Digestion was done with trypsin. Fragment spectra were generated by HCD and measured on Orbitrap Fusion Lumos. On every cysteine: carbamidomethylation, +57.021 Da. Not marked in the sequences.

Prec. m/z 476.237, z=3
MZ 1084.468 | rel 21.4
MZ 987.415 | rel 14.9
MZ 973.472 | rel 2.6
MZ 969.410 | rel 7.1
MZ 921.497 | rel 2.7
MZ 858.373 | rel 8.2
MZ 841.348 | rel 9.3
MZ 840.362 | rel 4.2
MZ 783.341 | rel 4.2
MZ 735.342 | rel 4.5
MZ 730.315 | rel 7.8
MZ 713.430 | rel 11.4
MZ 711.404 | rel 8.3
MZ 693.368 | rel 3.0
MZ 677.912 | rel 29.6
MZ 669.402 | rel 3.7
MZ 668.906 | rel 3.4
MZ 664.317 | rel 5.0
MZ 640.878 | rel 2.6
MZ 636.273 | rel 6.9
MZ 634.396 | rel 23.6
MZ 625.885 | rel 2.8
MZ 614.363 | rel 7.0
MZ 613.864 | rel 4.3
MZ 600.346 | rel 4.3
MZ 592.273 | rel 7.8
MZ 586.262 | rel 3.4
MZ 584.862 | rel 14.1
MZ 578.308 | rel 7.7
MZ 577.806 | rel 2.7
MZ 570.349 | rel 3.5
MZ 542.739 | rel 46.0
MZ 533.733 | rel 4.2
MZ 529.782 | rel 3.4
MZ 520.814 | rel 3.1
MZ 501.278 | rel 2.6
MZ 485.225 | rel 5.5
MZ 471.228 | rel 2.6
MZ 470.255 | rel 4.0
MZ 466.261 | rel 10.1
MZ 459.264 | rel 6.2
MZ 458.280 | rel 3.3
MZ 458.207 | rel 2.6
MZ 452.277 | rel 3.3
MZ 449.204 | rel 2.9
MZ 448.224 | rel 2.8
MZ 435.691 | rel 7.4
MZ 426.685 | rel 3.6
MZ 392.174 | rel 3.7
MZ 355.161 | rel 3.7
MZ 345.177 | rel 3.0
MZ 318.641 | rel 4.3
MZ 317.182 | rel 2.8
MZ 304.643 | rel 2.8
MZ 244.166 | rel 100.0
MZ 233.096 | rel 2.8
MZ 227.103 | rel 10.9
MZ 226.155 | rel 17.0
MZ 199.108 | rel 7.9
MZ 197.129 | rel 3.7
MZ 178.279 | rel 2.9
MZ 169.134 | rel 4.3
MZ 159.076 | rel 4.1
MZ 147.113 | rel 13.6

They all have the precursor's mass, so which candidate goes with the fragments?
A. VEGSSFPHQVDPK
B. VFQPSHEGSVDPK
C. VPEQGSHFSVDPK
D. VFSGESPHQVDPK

The answer is VPEQGSHFSVDPK, option C. Matching the b and y ions to the spectrum gives 5 for A, 5 for B, 8 for C and 5 for D.

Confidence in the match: 99%
Peak assignments:
147.113 y1+
169.134 a2+
197.129 b2+
226.155 y2-H2O+
244.166 y2+
355.161 int PEQ
449.204 int FSVD
485.225 b9++
592.273 b11++
636.273 int PEQGSH
664.317 y12++
735.342 b7+
973.472 y9+